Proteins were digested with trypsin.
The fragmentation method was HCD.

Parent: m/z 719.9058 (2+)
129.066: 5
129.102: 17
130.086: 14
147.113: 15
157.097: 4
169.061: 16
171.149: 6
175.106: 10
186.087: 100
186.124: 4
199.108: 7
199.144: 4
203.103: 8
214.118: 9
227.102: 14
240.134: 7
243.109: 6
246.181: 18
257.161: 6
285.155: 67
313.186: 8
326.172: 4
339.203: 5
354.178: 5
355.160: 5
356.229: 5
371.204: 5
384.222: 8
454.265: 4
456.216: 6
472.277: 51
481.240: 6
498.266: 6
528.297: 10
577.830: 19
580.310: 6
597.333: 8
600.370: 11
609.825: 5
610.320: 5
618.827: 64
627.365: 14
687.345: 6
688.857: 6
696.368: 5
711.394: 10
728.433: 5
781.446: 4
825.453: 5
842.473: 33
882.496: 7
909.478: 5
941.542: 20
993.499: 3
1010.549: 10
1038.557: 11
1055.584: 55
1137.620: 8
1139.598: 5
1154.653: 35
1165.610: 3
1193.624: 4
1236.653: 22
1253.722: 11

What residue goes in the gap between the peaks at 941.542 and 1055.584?
Spacing 114.042 -> asparagine (N), residue mass 114.043.

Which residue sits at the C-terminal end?
K, lysine.

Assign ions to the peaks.
y1-H2O 129.10 | y1-NH3 130.09 | y1 147.11 | b2-NH3 169.06 | VV-CO internal 171.15 | b2 186.09 | VN-CO internal 186.12 | PE-CO internal 199.11 | VV internal 199.14 | VN internal 214.12 | PE internal 227.10 | NQ internal 243.11 | y2 246.18 | a3 257.16 | b3 285.16 | VVN internal 313.19 | PEV internal 326.17 | a4 356.23 | NQK internal 371.20 | b4 384.22 | y4-H2O 454.27 | y4 472.28 | b5-NH3 481.24 | b5 498.27 | y9(2+) 528.30 | y10(2+) 577.83 | b6-NH3 580.31 | b6 597.33 | y5 600.37 | y11(2+) 627.37 | parent-NH3(2+) 711.39 | y6 728.43 | y7-NH3 825.45 | y7 842.47 | y8 941.54 | y9-NH3 1038.56 | y9 1055.58 | y10-NH3 1137.62 | y10 1154.65 | b11 1193.62 | y11 1253.72

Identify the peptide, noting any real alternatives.
GQVVNVNQKPEVK (99%)
Likely also present: TTPEQTYELTKK, 2+, precursor 719.88. Ions: b2 203.10 | y6 781.45 | y7 882.50 | y8 1010.55 | y9 1139.60 | y10 1236.65